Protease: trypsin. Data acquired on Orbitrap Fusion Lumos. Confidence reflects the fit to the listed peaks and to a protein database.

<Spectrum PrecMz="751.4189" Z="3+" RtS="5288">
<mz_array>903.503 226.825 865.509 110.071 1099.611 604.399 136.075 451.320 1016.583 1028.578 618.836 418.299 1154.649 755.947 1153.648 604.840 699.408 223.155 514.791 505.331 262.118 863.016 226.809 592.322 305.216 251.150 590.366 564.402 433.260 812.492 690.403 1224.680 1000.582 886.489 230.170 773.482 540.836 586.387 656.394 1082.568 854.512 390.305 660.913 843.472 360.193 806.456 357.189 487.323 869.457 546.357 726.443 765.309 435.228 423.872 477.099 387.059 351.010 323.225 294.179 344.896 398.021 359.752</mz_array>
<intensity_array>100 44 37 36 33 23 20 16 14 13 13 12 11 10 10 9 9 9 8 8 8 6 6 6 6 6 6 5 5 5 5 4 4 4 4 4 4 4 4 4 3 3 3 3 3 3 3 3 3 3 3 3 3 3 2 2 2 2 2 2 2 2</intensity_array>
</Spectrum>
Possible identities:
1. [TMTpro]-LSVFNYAHLPTIFAAQR | 0.75
2. [TMTpro]-LSVFNYAHLPTLFAAQR | 0.25
These differ only by I and L, which have the same mass.
Marked peaks, taking the likeliest candidate: 592.322 is y5, 806.456 is y7, 903.503 is y8, 1016.583 is y9, 1153.648 is y10, 1224.680 is y11, 418.299 is b1, 505.331 is b2, 604.399 is b3, 865.509 is b5, 1028.578 is b6, 1099.611 is b7, 618.836 is b8(2+), 357.189 is y3-NH3, 886.489 is y8-NH3, 487.323 is b2-H2O, 586.387 is b3-H2O, 390.305 is a1, 1000.582 is a6, 223.155 is internal HL-CO, 251.150 is internal HL, 262.118 is internal FN, 110.071 is Imm-H, 136.075 is Imm-Y, 305.216 is cleaved tag, 1154.649 is y10 M+1